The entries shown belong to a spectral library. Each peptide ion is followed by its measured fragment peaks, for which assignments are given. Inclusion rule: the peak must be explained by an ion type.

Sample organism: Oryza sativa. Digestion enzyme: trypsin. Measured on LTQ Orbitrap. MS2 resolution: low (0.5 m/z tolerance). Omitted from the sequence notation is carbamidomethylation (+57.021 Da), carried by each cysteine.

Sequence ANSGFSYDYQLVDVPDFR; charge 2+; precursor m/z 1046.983
(322.2,378) y2
(534.3,999) y4
(633.4,337) y5
(748.4,992) y6
(847.4,174) y7
(960.4,314) y8
(988.4,83) b9-NH3
(1088.8,185) y9
(1228.5,80) b11-H2O
(1229.3,87) b11-NH3
(1251.8,240) y10
(1327.5,173) b12-H2O
(1328.5,204) b12-NH3
(1345.5,295) b12
(1346.5,127) b12 13C
(1366.7,159) y11
(1367.8,79) y11 13C
(1541.6,322) b14-H2O
(1542.6,434) b14-NH3
(1559.5,794) b14
(1560.3,274) b14 13C
Conf.: almost certain